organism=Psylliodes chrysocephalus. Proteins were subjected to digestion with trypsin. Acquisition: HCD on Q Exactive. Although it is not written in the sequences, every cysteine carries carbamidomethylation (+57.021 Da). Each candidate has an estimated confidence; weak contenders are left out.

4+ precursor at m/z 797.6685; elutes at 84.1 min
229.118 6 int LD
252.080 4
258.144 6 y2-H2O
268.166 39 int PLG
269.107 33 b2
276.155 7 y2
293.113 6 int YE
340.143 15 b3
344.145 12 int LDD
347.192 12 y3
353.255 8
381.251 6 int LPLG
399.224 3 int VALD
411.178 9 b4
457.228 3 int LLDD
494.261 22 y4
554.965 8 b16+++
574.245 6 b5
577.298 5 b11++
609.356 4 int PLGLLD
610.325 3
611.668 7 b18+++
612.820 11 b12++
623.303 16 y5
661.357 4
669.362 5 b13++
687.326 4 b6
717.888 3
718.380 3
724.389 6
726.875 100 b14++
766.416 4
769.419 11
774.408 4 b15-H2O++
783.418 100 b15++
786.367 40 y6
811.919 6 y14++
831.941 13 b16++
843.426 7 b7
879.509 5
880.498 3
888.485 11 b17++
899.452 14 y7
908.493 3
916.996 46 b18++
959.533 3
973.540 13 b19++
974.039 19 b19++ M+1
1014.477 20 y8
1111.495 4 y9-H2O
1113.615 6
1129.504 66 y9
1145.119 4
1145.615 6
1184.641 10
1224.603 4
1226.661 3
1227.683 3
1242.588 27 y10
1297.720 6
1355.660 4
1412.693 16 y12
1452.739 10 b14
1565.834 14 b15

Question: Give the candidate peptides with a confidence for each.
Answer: MHAAYIRPGGVALDLPLGLLDDIYEFAEK (near certain)